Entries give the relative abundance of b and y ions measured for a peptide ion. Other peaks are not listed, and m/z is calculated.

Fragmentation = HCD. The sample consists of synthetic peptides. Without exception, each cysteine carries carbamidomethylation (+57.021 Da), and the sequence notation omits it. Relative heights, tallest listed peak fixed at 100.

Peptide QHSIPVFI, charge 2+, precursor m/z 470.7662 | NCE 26
132.102 : 56 y1+
266.125 : 10 b2+
279.170 : 90 y2+
282.150 : 21 b5++
331.685 : 3 b6++
353.157 : 8 b3+
466.241 : 40 b4+
475.292 : 9 y4+
563.294 : 6 b5+
662.362 : 100 b6+
809.430 : 38 b7+

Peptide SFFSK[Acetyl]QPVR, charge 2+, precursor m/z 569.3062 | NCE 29
175.119 : 9 y1+
235.108 : 60 b2+
335.206 : 9 y5++
371.240 : 58 y3+
378.722 : 9 y6++
382.176 : 10 b3+
452.256 : 59 y7++
499.299 : 39 y4+
525.790 : 2 y8++
669.404 : 32 y5+
756.436 : 98 y6+
903.505 : 100 y7+

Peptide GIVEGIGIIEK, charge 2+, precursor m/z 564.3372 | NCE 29
147.113 : 74 y1+
270.181 : 6 b3+
389.239 : 19 y3+
399.224 : 37 b4+
559.345 : 66 y5+
569.329 : 38 b6+
729.451 : 100 y7+
739.435 : 7 b8+
957.562 : 66 y9+
981.562 : 7 b10+

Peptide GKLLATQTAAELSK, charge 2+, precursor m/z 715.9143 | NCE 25
147.113 : 9 y1+
186.124 : 49 b2+
234.145 : 20 y2+
299.208 : 37 b3+
347.229 : 15 y3+
412.292 : 43 b4+
476.271 : 8 y4+
483.329 : 32 b5+
547.309 : 12 y5+
584.377 : 9 b6+
618.346 : 12 y6+
623.356 : 7 y12++
642.862 : 3 b13++
687.404 : 4 y13++
712.435 : 4 b7+
719.393 : 24 y7+
847.452 : 21 y8+
948.500 : 79 y9+
955.557 : 4 b10+
1019.537 : 100 y10+
1084.600 : 16 b11+
1132.621 : 65 y11+
1197.684 : 13 b12+
1245.705 : 37 y12+
1284.716 : 3 b13+

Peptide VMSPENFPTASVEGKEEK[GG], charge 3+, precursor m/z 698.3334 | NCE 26
231.116 : 41 b2+
261.156 : 21 y1+
318.148 : 23 b3+
390.198 : 3 y2+
417.204 : 2 y6++
466.738 : 5 y7++
510.254 : 6 y8++
519.241 : 3 y3+
545.772 : 4 y9++
644.823 : 18 y11++
647.336 : 8 y4+
658.286 : 4 b6+
704.357 : 36 y5+
775.378 : 5 y13++
805.355 : 12 b7+
833.400 : 49 y6+
839.900 : 5 y14++
888.426 : 91 y15++
916.922 : 3 b17++
931.942 : 100 y16++
997.462 : 7 y17++
1019.500 : 19 y8+
1074.492 : 2 b10+
1090.537 : 8 y9+
1191.585 : 4 y10+
1288.638 : 25 y11+
1435.706 : 2 y12+